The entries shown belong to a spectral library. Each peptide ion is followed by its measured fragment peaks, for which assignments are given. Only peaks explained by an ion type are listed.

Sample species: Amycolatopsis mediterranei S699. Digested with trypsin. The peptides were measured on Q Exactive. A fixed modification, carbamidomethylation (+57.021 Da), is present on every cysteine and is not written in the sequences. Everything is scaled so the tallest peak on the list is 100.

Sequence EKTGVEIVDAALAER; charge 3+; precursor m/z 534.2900
157.1330 4 internal AL-CO
159.0765 8 internal TG
175.1188 31 y1
185.1279 7 internal AL
187.0707 10 internal DA
215.1023 12 internal VD
240.1331 16 b2-H2O
244.6472 6 y4^2
258.1074 9 internal DAA
258.1436 10 b2
304.1614 9 y2
358.1720 8 y3-NH3
375.1981 45 y3
387.1856 12 internal TGVE
488.2824 53 y4
497.2690 10 b5-H2O
559.3206 51 y5
626.3137 22 b6-H2O
630.3566 50 y6
644.3240 19 b6
739.3922 23 b7-H2O
745.3837 100 y7
757.4105 20 b7
844.4482 22 y8
953.5016 4 b9-H2O
971.5056 7 b9
Match confidence: very strong

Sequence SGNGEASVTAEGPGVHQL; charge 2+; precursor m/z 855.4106
397.2184 45 y3
428.1421 13 b5-NH3
499.1803 11 b6-NH3
650.3553 38 y6
707.3815 82 y7
836.4202 22 y8
907.4590 46 y9
1008.5066 100 y10
1107.5770 20 y11
1194.5981 43 y12
1265.6478 62 y13
Match confidence: very strong

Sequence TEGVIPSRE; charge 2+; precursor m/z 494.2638
70.0656 9 Imm-P
72.0812 54 Imm-V
74.0604 16 a1
84.0446 7 Imm-E-H2O
86.0967 34 Imm-L/I
102.0549 10 Imm-E
185.0914 13 internal PS
203.1020 81 a2
231.0969 58 b2
270.1096 6 b3-H2O
288.1180 47 b3
359.1914 23 a4
369.1769 6 b4-H2O
387.1861 15 b4
471.2198 14 y4-NH3
488.2446 99 y4
601.3278 58 y5
700.3953 11 y6
757.4182 100 y7
Match confidence: strong